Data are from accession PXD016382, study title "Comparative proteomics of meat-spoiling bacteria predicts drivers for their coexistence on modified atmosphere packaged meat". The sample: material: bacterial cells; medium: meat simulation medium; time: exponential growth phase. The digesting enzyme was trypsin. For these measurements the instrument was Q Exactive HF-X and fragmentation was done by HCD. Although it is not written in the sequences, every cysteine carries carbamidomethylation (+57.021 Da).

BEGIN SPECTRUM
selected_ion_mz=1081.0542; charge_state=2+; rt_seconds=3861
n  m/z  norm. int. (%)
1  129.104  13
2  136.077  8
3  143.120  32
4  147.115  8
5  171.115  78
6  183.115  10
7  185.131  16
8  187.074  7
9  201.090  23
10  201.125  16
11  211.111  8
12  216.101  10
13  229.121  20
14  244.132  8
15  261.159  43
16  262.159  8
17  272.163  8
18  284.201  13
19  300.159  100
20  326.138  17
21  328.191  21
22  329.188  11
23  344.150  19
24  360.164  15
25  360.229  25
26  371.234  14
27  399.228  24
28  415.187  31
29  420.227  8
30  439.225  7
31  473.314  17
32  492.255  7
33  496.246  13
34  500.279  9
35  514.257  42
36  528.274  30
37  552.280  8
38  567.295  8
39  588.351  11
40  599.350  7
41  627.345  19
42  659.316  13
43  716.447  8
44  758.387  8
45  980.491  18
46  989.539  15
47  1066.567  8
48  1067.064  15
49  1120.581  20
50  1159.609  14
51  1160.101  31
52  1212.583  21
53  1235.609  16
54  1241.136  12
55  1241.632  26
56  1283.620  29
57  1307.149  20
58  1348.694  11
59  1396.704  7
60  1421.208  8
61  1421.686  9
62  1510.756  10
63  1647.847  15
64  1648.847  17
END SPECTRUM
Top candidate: LAVFGYNLAMTGLNEFSASR [90%]
Modifications: none
Backbone bonds with an ion: 9 of 19
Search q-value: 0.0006
Organism: Carnobacterium maltaromaticum
Residues the ladder does not order: L1-A2, F4-Y6, M10-T11, G12-E15, S17-R20
Peak identities:
420.227 → y4+
567.295 → y5+
980.491 → y9+
1212.583 → y11+
1283.620 → y12+
1396.704 → y13+
1510.756 → y14+
185.131 → b2+
284.201 → b3+
136.077 → immonium Y